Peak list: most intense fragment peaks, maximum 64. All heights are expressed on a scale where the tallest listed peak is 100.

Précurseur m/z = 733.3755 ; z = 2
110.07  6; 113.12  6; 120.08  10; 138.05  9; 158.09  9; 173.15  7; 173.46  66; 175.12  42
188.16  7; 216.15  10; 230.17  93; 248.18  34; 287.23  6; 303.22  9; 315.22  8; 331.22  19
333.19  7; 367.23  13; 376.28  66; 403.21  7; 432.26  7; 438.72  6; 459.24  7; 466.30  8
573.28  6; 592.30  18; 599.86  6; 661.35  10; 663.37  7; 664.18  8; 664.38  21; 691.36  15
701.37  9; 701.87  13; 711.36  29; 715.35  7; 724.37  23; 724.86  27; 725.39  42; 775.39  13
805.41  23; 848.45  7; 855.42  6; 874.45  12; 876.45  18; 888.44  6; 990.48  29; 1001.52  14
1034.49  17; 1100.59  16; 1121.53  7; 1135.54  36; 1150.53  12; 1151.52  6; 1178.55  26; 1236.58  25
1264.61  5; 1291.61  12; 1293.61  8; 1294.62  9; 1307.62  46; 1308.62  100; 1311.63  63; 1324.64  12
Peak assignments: 158.09 is y1-NH3 | 175.12 is y1 | 230.17 is cleaved tag | 303.22 is a1 | 331.22 is b1 | 432.26 is b2 | 459.24 is y4-NH3 | 573.28 is y5-NH3 | 592.30 is b3 | 661.35 is y6 | 663.37 is a4 | 691.36 is b4 | 724.37 is parent-H2O 2+ | 724.86 is parent-NH3 2+ | 775.39 is y7 | 805.41 is b5 | 848.45 is a6 | 874.45 is y8 | 876.45 is b6 | 990.48 is b7 | 1034.49 is y9 | 1121.53 is b8 | 1135.54 is y10 | 1178.55 is b9
Rank 1: (+229.16)-TTC(+57.02)VNANMGIR (confidence 0.99)
Modified residues: a TMT 6/10/11-plex tag on the N-terminus and carbamidomethylation on C3
Matched intensity: 39%
Bond coverage: 10 of 10
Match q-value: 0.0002
Source protein: Neurobeachin-like protein 1 (NBEAL1, Q6ZS30)
Residues: 482-492
Organism: Homo sapiens
Order not shown by the fragments: none

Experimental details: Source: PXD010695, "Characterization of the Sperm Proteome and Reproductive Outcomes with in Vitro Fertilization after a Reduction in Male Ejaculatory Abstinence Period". Source organism: Homo sapiens. Peptides were produced with trypsin as the protease. Fragmentation: HCD; instrument: Orbitrap Fusion.